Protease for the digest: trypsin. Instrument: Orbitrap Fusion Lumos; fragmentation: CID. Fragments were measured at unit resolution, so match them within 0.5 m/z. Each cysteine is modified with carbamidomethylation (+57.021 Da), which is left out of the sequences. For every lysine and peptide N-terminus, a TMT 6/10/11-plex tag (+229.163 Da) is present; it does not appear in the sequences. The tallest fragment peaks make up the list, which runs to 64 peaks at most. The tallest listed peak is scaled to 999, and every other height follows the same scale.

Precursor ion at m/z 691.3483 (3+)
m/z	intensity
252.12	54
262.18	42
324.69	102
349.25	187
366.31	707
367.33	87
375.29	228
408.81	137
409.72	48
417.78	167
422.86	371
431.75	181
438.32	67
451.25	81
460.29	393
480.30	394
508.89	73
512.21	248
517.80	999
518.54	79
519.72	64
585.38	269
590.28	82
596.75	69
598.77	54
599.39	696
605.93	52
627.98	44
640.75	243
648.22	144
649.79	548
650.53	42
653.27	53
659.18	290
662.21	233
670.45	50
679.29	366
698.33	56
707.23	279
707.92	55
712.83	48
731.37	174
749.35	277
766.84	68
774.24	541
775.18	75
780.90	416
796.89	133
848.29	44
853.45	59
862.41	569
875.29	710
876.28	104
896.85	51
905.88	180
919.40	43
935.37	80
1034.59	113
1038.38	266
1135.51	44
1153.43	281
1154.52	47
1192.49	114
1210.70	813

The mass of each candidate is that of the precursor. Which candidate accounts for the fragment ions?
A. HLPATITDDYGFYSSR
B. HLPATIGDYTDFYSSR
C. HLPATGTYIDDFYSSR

B

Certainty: firm, 99%
Annotated peaks:
262.18 → y2
324.69 → b4(2+)
349.25 → y3
375.29 → b5(2+)
431.75 → b6(2+)
438.32 → y7(2+)
460.29 → b7(2+)
480.30 → b2
508.89 → b8-H2O(2+)
512.21 → y4
517.80 → b8(2+)
590.28 → b9-H2O(2+)
596.75 → y10-H2O(2+)
599.39 → b9(2+)
605.93 → y10(2+)
640.75 → b10-H2O(2+)
648.22 → b4
649.79 → b10(2+)
653.27 → y11-H2O(2+)
659.18 → y5
662.21 → y11(2+)
698.33 → b11-H2O(2+)
707.23 → b11(2+)
712.83 → y12(2+)
731.37 → b5-H2O
749.35 → b5
774.24 → y6
775.18 → y6 M+1
780.90 → b12(2+)
796.89 → y14(2+)
862.41 → b13(2+) or b6
875.29 → y7
876.28 → y7 M+1
896.85 → b14-H2O(2+)
905.88 → b14(2+)
919.40 → b7
1034.59 → b8
1038.38 → y8
1153.43 → y9
1154.52 → y9 M+1